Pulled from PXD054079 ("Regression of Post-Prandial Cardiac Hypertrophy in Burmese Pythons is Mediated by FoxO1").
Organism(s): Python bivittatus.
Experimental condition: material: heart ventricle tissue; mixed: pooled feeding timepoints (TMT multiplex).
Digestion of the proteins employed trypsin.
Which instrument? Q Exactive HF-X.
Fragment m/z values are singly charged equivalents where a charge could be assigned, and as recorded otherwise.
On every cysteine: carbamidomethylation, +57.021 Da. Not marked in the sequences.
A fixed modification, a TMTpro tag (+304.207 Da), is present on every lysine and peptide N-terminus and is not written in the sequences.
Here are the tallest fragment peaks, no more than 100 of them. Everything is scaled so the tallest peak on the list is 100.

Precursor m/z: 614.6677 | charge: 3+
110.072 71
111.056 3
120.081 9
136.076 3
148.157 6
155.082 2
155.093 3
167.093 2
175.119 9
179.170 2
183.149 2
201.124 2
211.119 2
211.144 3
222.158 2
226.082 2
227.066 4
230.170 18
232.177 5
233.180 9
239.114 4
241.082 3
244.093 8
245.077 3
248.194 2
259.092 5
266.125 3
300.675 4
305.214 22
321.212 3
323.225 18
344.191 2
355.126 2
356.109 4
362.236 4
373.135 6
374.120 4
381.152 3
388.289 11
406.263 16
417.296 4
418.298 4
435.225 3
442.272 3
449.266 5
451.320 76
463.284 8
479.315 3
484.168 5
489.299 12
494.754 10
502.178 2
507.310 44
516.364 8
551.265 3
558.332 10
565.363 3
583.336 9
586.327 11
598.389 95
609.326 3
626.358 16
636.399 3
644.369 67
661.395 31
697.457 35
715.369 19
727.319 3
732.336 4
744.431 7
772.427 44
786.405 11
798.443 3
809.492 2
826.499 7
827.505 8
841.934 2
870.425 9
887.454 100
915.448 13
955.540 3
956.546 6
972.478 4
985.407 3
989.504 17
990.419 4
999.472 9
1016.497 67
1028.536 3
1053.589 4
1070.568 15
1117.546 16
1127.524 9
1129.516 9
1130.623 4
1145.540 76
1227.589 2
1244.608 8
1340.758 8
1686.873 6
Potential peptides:
1. TTHQDEEVFK (0.99)
Elemental formula: C69[13C]14H130N16[15N]4O26 | Theoretical neutral mass: 1840.9816 Da | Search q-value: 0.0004 | Source protein: Ubiquitin conjugation factor E4 B (UBE4B, A0A9F5IHG2) | Location: 552-561 | Taxon: Python bivittatus | Order not fixed by the main ion series: none
Identified fragments: 887.454 [b5], 598.389 [y2], 451.320 [y1], 1145.540 [b7], 110.072 [imm(H)], 1016.497 [b6], 644.369 [b3], 507.310 [b2], 772.427 [b4], 697.457 [y3], 305.214 [intact tag], 406.263 [b1], 626.358 [b3-H2O], 1117.546 [a7], 1070.568 [y6], 489.299 [b2-H2O], 120.081 [imm(F)], 870.425 [b5-NH3], 999.472 [b6-NH3], 1127.524 [b7-H2O], 1244.608 [b8], 244.093 [int. QD], 744.431 [a4], 826.499 [y4], 373.135 [int. QDE], 259.092 [int. EE], 239.114 [int. TH], 227.066 [int. DE-H2O], 356.109 [int. DEE-H2O], 374.120 [int. DEE], 435.225 [b5-H2O++], 245.077 [int. DE], 241.082 [int. EE-H2O], 955.540 [y5], 381.152 [int. HQD], 266.125 [int. HQ], 479.315 [a2], 502.178 [int. QDEE], 355.126 [int. QDE-H2O], 1227.589 [b8-NH3], 211.119 [int. TH-CO]